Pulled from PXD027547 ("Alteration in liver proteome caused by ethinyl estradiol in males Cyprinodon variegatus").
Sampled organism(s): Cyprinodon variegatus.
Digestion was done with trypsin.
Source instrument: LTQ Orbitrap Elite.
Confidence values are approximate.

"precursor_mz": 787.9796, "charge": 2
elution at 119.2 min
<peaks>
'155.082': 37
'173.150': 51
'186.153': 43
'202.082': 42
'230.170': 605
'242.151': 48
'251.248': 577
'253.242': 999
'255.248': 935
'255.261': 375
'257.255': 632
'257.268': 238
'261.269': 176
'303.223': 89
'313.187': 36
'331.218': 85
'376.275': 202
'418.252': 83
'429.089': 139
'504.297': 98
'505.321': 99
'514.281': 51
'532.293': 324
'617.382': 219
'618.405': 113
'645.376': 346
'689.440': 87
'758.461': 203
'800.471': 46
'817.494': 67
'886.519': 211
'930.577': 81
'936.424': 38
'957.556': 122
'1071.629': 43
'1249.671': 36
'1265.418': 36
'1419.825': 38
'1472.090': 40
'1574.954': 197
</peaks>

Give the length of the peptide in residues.
It contains 10 residues.

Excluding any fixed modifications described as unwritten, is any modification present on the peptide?
Yes, namely a TMT 6/10/11-plex tag on the N-terminus and a TMT 6/10/11-plex tag on K10.

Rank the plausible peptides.
[TMT6plex]-TSNIIQAIEK[TMT6plex] 99%

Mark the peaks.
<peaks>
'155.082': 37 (?)
'173.150': 51 (?)
'186.153': 43 (?)
'202.082': 42 (?)
'230.170': 605 (whole tag)
'242.151': 48 (?)
'251.248': 577 (?)
'253.242': 999 (?)
'255.248': 935 (?)
'255.261': 375 (?)
'257.255': 632 (?)
'257.268': 238 (?)
'261.269': 176 (?)
'303.223': 89 (a1)
'313.187': 36 (internal IQA)
'331.218': 85 (b1)
'376.275': 202 (y1)
'418.252': 83 (b2)
'429.089': 139 (?)
'504.297': 98 (a3)
'505.321': 99 (y2)
'514.281': 51 (b3-H2O)
'532.293': 324 (b3)
'617.382': 219 (a4)
'618.405': 113 (y3)
'645.376': 346 (b4)
'689.440': 87 (y4)
'758.461': 203 (b5)
'800.471': 46 (y5-NH3)
'817.494': 67 (y5)
'886.519': 211 (b6)
'930.577': 81 (y6)
'936.424': 38 (?)
'957.556': 122 (b7)
'1071.629': 43 (?)
'1249.671': 36 (?)
'1265.418': 36 (?)
'1419.825': 38 (?)
'1472.090': 40 (?)
'1574.954': 197 (parent)
</peaks>

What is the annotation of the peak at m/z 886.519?
Peak m/z 886.519 -> b6: the first 6 residues (TSNIIQ), charge 1+.